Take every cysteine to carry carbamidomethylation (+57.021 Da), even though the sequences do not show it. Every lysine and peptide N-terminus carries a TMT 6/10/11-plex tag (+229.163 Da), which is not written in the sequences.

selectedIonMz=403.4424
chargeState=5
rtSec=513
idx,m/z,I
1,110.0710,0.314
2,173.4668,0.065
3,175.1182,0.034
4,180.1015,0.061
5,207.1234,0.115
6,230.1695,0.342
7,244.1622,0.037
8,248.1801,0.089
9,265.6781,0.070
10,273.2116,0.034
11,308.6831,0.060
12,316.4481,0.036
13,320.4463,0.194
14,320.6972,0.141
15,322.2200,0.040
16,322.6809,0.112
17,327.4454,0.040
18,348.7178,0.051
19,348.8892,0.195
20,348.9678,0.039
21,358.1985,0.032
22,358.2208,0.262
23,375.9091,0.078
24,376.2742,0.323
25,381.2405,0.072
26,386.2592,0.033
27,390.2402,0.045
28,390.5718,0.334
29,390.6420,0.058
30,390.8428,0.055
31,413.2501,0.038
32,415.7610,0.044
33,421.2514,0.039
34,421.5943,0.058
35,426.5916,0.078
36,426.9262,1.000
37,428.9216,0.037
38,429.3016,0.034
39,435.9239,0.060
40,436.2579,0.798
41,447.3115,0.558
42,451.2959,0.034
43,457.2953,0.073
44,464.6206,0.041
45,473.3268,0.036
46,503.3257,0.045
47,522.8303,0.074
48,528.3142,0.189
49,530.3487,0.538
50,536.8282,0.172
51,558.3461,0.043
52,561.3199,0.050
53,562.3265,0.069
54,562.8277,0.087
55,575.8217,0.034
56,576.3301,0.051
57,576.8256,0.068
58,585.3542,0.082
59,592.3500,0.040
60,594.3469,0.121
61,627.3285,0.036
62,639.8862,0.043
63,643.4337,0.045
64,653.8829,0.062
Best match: REEAKPHIM(+15.99)AK, probability 0.99
Mods: oxidation on M9 | Monoisotopic mass: 2012.1810 Da | Matched intensity: 55% | Bond coverage: 8 of 10 | Protein: 2-methylcitrate dehydratase-like protein (CTHT_0013170, G0S1D1) | Position in protein: 508-518 | Protein's organism: Chaetomium thermophilum | Order not shown by the fragments: R1-E3
Ions assigned:
ion	m/z
imm. H	110.0710
cleaved tag	230.1695
b3^2	322.6809
b4^2	358.1985
b5^3	358.2208
y1	376.2742
b6^3	390.5718
prec-CH4SO^5	390.6420
prec-CH4SO^5 iso1	390.8428
y2-H2O	429.3016
b7^3	436.2579
y2	447.3115
b5-NH3^2	528.3142
y3-CH4SO	530.3487
b5^2	536.8282
internal EAK	558.3461
b6^2	585.3542
y3	594.3469
b3-NH3	627.3285
y4-CH4SO	643.4337
b7^2	653.8829

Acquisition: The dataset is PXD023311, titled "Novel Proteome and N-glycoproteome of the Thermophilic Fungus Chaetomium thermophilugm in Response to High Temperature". The sample is from Thermochaetoides thermophila. Conditions of this sample: strain: CGMCC 3.17990; material: mycelium; medium: CCM medium; time: 3 days growth; temperature: 30, 50 and 55 °C mixed in one TMT set; fraction: 9. Proteolysis: trypsin. Measured on Q Exactive Plus (HCD).